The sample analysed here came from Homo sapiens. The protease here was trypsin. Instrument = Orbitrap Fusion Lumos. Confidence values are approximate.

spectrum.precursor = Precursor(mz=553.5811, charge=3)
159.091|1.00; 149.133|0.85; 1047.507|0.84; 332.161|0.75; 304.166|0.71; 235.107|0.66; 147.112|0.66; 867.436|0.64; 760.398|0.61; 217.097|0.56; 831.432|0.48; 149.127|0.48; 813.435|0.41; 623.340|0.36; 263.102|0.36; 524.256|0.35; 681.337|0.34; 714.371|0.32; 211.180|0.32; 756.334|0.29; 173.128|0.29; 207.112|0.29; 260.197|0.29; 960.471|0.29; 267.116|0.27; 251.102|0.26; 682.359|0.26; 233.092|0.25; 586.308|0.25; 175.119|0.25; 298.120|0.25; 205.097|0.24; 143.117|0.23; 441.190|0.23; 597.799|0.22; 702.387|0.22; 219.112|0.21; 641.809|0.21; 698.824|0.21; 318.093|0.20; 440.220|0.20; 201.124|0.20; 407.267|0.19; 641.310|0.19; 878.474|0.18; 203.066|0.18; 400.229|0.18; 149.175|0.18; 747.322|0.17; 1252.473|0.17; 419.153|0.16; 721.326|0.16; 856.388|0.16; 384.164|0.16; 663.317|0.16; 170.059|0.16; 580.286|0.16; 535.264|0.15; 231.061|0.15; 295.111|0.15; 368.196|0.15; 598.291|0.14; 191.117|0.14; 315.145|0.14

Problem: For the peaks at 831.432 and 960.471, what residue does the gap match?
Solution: The difference is 129.039, which corresponds to glutamate (E), residue mass 129.043.

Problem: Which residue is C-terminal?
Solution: That is lysine (K).

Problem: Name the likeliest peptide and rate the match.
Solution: FDDSFSEAHSEFLK, confident

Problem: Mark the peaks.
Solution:
| m/z | ion |
|---|---|
| 147.11 | y1 |
| 235.11 | a2 |
| 260.20 | y2 |
| 263.10 | b2 |
| 318.09 | internal-DDS |
| 407.27 | y3 |
| 524.26 | y9^2 |
| 597.80 | y10^2 |
| 623.34 | y5 |
| 641.31 | y11^2 |
| 641.81 | y11^2+i |
| 698.82 | y12^2 |
| 747.32 | y13-H2O^2 |
| 756.33 | y13^2 |
| 760.40 | y6 |
| 813.44 | y7-H2O |
| 831.43 | y7 |
| 960.47 | y8 |
| 1047.51 | y9 |
| 1252.47 | b11 |

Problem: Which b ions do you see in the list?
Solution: b2 and b11.

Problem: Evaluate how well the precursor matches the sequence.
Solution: Calculated m/z: 553.5826; error: -2.7 ppm.

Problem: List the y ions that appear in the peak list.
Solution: y1, y2, y3, y5, y6, y7, y8, y9, y10, y11, y12 and y13.